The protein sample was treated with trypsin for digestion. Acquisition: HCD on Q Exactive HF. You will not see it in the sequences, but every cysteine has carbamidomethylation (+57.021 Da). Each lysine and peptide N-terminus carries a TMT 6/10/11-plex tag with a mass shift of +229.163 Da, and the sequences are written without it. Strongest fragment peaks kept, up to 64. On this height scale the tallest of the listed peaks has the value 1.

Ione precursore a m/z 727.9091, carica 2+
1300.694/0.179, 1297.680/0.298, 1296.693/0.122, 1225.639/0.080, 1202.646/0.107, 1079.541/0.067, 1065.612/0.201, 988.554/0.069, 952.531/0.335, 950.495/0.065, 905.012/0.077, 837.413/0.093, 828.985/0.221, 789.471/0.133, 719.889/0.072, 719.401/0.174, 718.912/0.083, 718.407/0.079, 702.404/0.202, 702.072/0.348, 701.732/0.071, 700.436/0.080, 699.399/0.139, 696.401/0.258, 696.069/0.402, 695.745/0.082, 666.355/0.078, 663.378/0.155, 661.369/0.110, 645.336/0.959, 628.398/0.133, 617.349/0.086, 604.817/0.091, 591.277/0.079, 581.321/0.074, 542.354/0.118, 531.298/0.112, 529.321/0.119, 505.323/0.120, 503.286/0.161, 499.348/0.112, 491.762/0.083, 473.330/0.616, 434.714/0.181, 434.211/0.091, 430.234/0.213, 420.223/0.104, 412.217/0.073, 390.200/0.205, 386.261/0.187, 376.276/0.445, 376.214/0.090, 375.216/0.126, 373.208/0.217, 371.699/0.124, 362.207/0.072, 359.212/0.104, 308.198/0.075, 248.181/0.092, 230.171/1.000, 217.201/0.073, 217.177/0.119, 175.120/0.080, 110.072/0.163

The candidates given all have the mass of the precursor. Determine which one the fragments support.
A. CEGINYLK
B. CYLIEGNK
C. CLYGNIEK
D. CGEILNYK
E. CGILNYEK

The peptide is CLYGNIEK (C).

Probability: 0.99
Fragment annotation: intact tag at 230.171, a1 at 362.207, y1 at 376.276, b1 at 390.200, b2 at 503.286, y2 at 505.323, b3 at 666.355, p-H2O++ at 718.912, p-NH3++ at 719.401, y5 at 789.471, b5 at 837.413, b6 at 950.495, y6 at 952.531, y7 at 1065.612, b7 at 1079.541